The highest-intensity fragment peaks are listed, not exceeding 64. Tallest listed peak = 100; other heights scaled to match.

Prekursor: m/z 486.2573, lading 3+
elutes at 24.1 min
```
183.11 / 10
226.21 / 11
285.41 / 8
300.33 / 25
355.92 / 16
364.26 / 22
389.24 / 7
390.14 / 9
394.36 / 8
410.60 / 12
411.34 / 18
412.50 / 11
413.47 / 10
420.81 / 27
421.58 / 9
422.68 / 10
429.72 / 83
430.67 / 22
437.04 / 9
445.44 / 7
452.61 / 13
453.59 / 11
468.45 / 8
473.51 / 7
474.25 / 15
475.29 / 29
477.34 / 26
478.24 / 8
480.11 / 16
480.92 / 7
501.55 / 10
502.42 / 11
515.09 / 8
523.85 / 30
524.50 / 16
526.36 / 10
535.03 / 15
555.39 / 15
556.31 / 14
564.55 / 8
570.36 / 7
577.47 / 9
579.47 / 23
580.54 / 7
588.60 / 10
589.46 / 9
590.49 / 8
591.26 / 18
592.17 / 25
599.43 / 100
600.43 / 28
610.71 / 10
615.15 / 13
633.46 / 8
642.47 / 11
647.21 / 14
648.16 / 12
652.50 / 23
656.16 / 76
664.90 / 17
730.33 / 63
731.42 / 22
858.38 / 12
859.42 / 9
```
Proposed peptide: KEVELNELEPEK
Reliability: 0.90
Formula: C63H105N15O24 | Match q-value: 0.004 | Protein's organism: Homo sapiens | Observed mass: 1455.750 Da
Fragment matches:
ion	m/z
b5	599.43
y7 2+	429.72
b11 2+	656.16
b5 2+	300.33
b10 2+ or y10-H2O 2+	591.26
y11 2+	664.90
y5	615.15
y7	858.38
y4	502.42

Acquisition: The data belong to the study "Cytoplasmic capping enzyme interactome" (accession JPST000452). The sample derives from Homo sapiens. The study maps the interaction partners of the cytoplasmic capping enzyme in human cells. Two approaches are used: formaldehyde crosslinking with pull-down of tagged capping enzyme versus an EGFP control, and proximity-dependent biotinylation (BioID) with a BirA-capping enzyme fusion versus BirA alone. Recorded for this sample: treatment: bait BirA-cytoplasmic capping enzyme fusion. The enzyme used for digestion was trypsin. Instrument | LTQ Orbitrap Elite. Fragment masses are of low resolution, good to about 0.5 m/z.